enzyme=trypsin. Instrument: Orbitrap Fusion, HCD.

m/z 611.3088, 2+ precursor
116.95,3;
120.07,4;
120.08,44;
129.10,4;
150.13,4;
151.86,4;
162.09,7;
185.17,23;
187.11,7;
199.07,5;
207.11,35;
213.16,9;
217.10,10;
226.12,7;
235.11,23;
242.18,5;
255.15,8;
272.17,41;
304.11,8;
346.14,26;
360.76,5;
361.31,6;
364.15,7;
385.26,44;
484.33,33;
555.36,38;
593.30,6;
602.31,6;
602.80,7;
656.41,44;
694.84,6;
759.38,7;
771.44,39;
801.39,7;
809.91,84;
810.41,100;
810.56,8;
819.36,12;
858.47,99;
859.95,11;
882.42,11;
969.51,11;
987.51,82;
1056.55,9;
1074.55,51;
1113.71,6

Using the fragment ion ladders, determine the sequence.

From precursor m/z 611.3088 and charge 2+, the neutral mass comes to 1220.603 Da.

Starting from water plus a proton (19.018), the y series reads from the C-terminus:
y2 272.17: +253.15 = possibly P + R (order not shown)
y3 385.26: +113.09 = L/I
y4 484.33: +99.07 = V
y5 555.36: +71.03 = A
y6 656.41: +101.05 = T
y7 771.44: +115.03 = D
y8 858.47: +87.03 = S
y9 987.51: +129.04 = a mass that would fit E
y10 1074.55: +87.04 = S
From: last y ion; to: whole peptide (MH+); difference: 147.06 = F

From these steps alone: FS{129.04}SDTAVL{253.15}. Leu and Ile weigh the same, so both are written L.

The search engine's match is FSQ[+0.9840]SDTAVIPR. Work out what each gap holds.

The gap of 129.04 is Q[+0.9840], calculated 129.043.
The gap of 253.15 is PR, calculated 253.154.
Peptide mass: 1220.604 Da (calculated).

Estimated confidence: 99%
Peak labels: 120.08 [F immonium], 185.17 [int(VI-28)], 207.11 [a2], 213.16 [int(VI)], 217.10 [b2-18], 235.11 [b2], 255.15 [y2-17], 272.17 [y2], 304.11 [int(SQ[+0.9840]S)], 346.14 [b3-18], 385.26 [y3], 484.33 [y4], 555.36 [y5], 602.80 [prec-17(2+)], 656.41 [y6], 771.44 [y7], 819.36 [b8-18], 858.47 [y8], 969.51 [y9-18], 987.51 [y9], 1074.55 [y10]